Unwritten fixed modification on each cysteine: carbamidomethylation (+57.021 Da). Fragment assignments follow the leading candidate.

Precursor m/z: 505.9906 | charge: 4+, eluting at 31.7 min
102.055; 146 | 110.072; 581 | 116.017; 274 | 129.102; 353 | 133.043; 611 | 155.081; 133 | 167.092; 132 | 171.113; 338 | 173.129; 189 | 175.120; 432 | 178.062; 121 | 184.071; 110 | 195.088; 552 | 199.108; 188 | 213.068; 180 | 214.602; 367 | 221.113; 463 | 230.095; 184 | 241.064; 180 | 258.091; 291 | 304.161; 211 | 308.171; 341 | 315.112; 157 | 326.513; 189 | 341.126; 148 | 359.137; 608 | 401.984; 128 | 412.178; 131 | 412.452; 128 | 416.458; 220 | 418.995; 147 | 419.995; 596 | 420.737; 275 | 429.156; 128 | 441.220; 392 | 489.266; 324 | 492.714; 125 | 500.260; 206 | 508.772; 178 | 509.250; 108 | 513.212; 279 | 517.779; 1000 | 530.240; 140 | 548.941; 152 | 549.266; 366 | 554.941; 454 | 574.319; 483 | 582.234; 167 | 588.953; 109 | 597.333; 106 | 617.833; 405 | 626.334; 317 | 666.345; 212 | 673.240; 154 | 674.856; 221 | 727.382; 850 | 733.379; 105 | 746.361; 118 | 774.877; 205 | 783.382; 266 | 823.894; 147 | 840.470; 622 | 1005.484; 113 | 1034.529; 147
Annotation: 175.12 -> y1 | 304.16 -> y2 | 441.22 -> y3 | 221.11 -> y3++ | 626.33 -> y5 | 727.38 -> y6 | 840.47 -> y7 | 420.74 -> y7++ | 489.27 -> y8++ | 326.51 -> y8+++ | 517.78 -> y9++ | 574.32 -> y10++ | 617.83 -> y11++ | 674.86 -> y12++ | 783.38 -> y14++ | 554.94 -> y15+++ | 416.46 -> y15++++ | 258.09 -> b2 | 359.14 -> b3 | 513.21 -> b5 | 673.24 -> b6 | 508.77 -> y9-H2O++ | 666.35 -> y12-NH3++ | 746.36 -> y13-NH3++ | 774.88 -> y14-NH3++ | 341.13 -> b3-H2O | 582.23 -> b11-H2O++ | 133.04 -> a1 | 230.10 -> a2 | 155.08 -> int(PG) | 167.09 -> int(GH-CO) | 171.11 -> int(LG) | 195.09 -> int(GH) | 199.11 -> int(PT) | 308.17 -> int(LGH) | 315.11 -> int(PGC) | 429.16 -> int(PGCN) | 102.06 -> immonium E | 110.07 -> immonium H
Assignment: CPTPGCNSLGHLTGKHER
Conf.: 0.98
Modifications: only the fixed ones | Formula: C82H133N29O27S2 | Calculated monoisotopic mass: 2019.9367 Da | Precursor mass error: -1.7 ppm | Bond coverage: 15 of 17 | Organism: Mus musculus | Neutral mass: 2019.933 Da | Order not fixed by the main ion series: C1-P2, G14-K15

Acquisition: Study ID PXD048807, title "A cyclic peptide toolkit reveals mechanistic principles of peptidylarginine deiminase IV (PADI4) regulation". This one is from Mus musculus. The study develops cyclic peptide modulators of the citrullinating enzyme PADI4. A biotinylated inert PADI4 binder (bio-PADI4_7) or its scrambled control was used to pull down PADI4 and its interacting proteins from mouse embryonic stem cells stably expressing human PADI4. The cells were grown in serum medium or in KSR/2i medium, which activates PADI4, in triplicate. Sample conditions: strain: E14 mouse embryonic stem cells; material: cell lysate; genotype: stable expression of human PADI4; extract: cyclic peptide pull-down. Peptides were produced with trypsin as the protease. Mass spectrometer: Q Exactive. Fragmentation method: HCD.